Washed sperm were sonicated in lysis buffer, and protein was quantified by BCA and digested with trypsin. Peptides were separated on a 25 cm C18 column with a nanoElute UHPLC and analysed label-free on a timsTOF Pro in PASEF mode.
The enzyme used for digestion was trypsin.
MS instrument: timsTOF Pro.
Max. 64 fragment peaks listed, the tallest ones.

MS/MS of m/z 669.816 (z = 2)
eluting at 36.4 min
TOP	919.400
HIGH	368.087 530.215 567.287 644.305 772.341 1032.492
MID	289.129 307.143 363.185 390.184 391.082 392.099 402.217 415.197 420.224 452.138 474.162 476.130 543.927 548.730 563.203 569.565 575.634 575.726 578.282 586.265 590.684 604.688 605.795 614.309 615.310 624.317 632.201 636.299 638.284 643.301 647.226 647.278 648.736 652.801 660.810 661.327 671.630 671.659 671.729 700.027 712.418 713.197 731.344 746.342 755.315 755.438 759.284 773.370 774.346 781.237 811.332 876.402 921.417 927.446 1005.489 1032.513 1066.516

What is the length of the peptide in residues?
Residue count: 10.

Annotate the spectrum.
307.14,y2
420.22,y3
567.29,y4
415.20,b3
530.22,b4
643.30,b5
772.34,b6
919.40,b7
1032.49,b8
289.13,y2-H2O
755.32,b6-NH3
660.81,prec-H2O²⁺

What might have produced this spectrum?
1. EREDIEFIC(+57.02)K (almost certain)

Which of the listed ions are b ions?
b3, b4, b5, b6, b7 and b8.